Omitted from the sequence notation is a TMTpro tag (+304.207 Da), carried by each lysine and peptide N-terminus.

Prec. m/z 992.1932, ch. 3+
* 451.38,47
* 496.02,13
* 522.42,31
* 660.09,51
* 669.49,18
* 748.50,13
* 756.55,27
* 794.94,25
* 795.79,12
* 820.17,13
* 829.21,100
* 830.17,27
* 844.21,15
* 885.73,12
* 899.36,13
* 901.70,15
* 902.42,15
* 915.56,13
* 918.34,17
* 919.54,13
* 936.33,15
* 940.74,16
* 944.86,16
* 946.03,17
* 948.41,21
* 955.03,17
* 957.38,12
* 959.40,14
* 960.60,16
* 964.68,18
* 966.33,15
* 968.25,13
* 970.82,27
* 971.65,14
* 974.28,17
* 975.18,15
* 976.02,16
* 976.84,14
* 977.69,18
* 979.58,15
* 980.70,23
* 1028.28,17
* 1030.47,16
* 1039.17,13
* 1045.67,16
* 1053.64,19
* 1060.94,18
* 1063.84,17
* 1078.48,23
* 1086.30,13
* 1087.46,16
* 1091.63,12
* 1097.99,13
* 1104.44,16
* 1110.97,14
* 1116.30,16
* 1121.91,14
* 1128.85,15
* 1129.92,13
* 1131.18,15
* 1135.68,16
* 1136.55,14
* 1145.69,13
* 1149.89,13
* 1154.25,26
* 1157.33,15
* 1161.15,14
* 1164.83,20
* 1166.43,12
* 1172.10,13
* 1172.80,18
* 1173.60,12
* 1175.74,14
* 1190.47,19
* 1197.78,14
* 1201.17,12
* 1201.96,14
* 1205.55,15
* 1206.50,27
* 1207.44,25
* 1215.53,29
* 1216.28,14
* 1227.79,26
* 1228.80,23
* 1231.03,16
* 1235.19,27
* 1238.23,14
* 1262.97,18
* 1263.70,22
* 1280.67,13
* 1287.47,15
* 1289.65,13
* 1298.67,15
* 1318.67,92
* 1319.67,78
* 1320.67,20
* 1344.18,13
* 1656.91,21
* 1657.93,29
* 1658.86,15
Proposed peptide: EEIQDASQLPPAFDLFEAFAK
Posterior probability: 99%
Modifications: only the fixed ones
Molecular formula: C125[13C]14H210N26[15N]4O41
Bond coverage: 7 of 20
Precursor neutral mass: 2973.558 Da
What each peak is: y1 at 451.38, y2 at 522.42, b9²⁺ at 660.09, y3 at 669.49, y12²⁺ at 829.21, y13²⁺ at 885.73, b5-NH3 at 902.42, b16²⁺ at 1053.64, y17²⁺ at 1086.30, b8 at 1205.55, b9 at 1318.67, b9 13C at 1319.67, y12 at 1656.91

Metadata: This sample is of Homo sapiens origin. Conditions of this sample: strain: HEK293T; material: cultured cells; extract: AHA-labelled newly synthesized proteins, streptavidin enrichment. Digestion of the proteins employed trypsin. Fragment spectra were generated by CID and measured on Orbitrap Fusion Lumos. Fragment masses are of low resolution, good to about 0.5 m/z.